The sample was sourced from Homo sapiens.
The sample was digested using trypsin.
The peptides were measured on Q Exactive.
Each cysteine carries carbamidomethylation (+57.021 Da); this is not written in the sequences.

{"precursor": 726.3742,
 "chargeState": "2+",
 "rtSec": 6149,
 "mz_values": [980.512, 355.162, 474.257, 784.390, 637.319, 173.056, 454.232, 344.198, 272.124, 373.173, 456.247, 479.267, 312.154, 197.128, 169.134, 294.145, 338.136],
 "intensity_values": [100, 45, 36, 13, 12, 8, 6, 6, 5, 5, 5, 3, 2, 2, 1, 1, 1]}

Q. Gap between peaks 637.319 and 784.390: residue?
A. They sit 147.071 apart, and that matches phenylalanine (F) (residue mass 147.068).

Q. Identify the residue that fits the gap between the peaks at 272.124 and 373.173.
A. The match is threonine (T): gap 101.049, residue mass 101.048.

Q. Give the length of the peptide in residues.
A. 12 residues long.

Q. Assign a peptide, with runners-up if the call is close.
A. (carb)-EVTVPVFYPTEK - probable

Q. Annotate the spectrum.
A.
980.51 y8
355.16 b3-H2O
474.26 y4
784.39 y6
637.32 y5
173.06 b1
454.23 b4-H2O
344.20 int(PVF)
272.12 b2
373.17 b3
456.25 y4-H2O
197.13 int(VP)
169.13 int(VP-CO)

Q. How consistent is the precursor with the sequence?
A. Calc. m/z 726.3745, error -0.4 ppm.

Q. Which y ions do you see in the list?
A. y4, y5, y6 and y8.

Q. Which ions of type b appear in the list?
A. b1, b2 and b3.